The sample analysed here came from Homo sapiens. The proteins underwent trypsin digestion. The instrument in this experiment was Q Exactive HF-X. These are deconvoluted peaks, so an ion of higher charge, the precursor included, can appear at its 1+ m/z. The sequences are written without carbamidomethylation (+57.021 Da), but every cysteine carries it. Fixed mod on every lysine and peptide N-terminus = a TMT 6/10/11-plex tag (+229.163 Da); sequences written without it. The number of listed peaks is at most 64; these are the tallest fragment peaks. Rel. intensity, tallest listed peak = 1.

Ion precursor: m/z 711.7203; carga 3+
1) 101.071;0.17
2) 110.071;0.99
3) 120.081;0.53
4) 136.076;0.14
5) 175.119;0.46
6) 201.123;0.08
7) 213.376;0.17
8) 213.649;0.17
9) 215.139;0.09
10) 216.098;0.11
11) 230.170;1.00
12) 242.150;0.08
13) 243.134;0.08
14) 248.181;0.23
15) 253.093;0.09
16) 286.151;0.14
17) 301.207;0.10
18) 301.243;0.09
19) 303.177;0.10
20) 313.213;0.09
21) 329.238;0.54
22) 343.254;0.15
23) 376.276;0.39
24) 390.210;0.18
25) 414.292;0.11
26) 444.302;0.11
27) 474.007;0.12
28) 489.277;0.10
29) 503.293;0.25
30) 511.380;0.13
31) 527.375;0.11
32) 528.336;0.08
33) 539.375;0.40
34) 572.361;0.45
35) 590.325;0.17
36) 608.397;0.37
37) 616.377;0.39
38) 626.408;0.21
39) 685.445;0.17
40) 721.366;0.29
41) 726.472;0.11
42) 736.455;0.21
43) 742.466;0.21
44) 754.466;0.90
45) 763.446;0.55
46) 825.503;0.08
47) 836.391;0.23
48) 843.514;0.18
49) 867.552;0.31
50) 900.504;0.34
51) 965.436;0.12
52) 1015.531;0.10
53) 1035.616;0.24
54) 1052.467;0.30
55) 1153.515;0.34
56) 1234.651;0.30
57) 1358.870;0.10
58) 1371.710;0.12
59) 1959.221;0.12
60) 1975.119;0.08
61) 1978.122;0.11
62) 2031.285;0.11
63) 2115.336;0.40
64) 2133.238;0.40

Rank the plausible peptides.
#1 VPLSQLLTSEDMTVSQR (confidence 99%)

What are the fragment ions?
101.071 imm. Q, 175.119 y1, 230.170 whole tag, 286.151 y2-NH3, 301.243 a1, 303.177 y2, 329.238 b1, 390.210 y3, 489.277 y4, 511.380 a3, 539.375 b3, 590.325 y5, 608.397 b4-H2O, 626.408 b4, 721.366 y6, 726.472 a5, 736.455 b5-H2O, 754.466 b5, 836.391 y7, 867.552 b6, 965.436 y8, 1052.467 y9, 1153.515 y10

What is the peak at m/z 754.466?
m/z 754.466 corresponds to b5, i.e. the first 5 residues (VPLSQ), charge 1+.

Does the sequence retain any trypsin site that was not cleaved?
No missed cleavages.